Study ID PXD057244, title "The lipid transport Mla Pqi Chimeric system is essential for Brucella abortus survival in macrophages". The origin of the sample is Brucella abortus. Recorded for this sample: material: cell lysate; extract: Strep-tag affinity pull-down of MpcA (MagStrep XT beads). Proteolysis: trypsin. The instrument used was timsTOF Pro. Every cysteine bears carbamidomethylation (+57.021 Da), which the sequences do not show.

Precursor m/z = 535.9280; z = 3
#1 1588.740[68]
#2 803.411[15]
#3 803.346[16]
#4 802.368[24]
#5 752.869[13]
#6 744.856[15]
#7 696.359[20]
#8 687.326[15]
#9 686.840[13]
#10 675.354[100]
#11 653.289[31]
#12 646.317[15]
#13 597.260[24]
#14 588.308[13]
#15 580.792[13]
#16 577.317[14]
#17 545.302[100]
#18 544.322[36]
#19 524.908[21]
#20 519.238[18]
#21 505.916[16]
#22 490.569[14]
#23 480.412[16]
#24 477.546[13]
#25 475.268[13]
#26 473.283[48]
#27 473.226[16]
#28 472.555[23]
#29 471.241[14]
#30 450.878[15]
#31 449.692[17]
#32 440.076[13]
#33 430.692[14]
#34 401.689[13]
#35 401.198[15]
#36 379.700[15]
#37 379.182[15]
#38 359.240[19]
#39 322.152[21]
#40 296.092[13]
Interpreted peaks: 359.24 y3+ | 473.28 y4+ | 544.32 y5+ | 675.35 y6+ | 686.84 y12-NH3++ | 752.87 y13++ | 803.35 b7+ | 803.41 y7+
Suggested sequence: TN[Deamidated]TDKQNQMANAIR
Estimated probability: 0.45
Other candidates: TNTDKQN[Deamidated]QMANAIR (0.20); TNTDKQ[Deamidated]NQMANAIR (0.05); TNTDKQNQ[Deamidated]MANAIR (0.05)
The site of the modification is ambiguous.
Source protein: Transketolase (tkt, Q57BF3) | Species: Brucella abortus